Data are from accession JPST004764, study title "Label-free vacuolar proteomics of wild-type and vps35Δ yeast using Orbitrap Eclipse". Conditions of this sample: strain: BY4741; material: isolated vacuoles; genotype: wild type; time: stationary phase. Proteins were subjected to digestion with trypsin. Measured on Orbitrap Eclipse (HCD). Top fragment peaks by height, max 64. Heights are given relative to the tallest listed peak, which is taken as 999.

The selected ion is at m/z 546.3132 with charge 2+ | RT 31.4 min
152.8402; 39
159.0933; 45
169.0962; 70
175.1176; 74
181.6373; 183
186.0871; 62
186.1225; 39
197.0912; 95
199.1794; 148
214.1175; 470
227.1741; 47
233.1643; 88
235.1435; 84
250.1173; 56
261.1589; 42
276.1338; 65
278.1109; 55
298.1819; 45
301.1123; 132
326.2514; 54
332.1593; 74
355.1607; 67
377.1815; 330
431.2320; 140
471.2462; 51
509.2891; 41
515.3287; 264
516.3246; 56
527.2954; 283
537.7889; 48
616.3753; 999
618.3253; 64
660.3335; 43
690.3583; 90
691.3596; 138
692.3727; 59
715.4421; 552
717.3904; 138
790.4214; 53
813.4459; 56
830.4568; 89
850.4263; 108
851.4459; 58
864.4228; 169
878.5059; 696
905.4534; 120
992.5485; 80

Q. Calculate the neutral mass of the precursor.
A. 1090.612 Da, i.e. (m/z − 1.00728) × 2.

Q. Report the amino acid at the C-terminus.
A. That is arginine (R).

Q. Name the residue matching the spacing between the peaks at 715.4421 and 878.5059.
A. A residue mass of 163.0633, that of tyrosine (Y), matches the observed gap of 163.0638.

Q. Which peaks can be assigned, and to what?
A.
175.12,y1
186.12,a2
197.09,b2-NH3
214.12,b2
250.12,int. NY-CO
278.11,int. NY
377.18,b3
515.33,y5
616.38,y6
715.44,y7
878.51,y8
992.55,y9

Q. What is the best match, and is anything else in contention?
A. {"VNYVTGVIAR": 0.99}

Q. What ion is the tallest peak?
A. Assignment for m/z 616.3753: y6, i.e. the last 6 residues (TGVIAR), charge 1+.